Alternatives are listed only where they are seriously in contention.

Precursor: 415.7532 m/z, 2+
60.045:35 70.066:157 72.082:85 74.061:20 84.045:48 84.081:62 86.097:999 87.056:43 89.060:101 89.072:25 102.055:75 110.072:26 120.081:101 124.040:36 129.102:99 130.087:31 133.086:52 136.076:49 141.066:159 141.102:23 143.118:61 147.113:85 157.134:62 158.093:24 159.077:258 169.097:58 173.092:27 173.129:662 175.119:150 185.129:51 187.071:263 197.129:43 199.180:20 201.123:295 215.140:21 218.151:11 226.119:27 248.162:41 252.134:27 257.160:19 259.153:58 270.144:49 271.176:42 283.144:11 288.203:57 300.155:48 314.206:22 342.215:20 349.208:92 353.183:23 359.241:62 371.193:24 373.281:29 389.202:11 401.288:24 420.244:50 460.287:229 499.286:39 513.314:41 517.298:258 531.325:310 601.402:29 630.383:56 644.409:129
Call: SLLPATTK [99%]
Formula: C37H67N9O12
Mass error: +1.1 ppm
Matched intensity: 53%
Backbone bonds with an ion: 6 of 7
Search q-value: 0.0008
Order not fixed by the main ion series: S1-L2
Interpreted peaks:
147.11 → y1 +K
248.16 → y2 +T
349.21 → y3 +T
420.24 → y4 +A
517.30 → y5 +P
259.15 → y5 2+
630.38 → y6 +L
201.12 → b2 +SL
314.21 → b3 +L
129.10 → y1-H2O
130.09 → y1-NH3
499.29 → y5-H2O
60.05 → a1
173.13 → a2
141.10 → PA-CO internal
169.10 → PA internal
173.09 → AT internal
252.13 → PAT-H2O internal
270.14 → PAT internal
70.07 → imm. P
74.06 → imm. T
84.08 → imm. K-NH3
86.10 → imm. L/I
Looks chimeric with: GELATALR, 2+, precursor 415.74. Ions: y1 175.12, b2 187.07, y2 288.20, b3 300.16, y3 359.24, b4 371.19, y4 460.29, y5 531.33, y6 644.41

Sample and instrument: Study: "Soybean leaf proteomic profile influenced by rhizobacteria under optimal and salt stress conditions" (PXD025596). Sample organism: Glycine max. Conditions of this sample: material: leaf; setting: growth chamber, vermiculite; time: 28 days after planting. Proteolytic enzyme: trypsin. The instrument used was Q Exactive HF.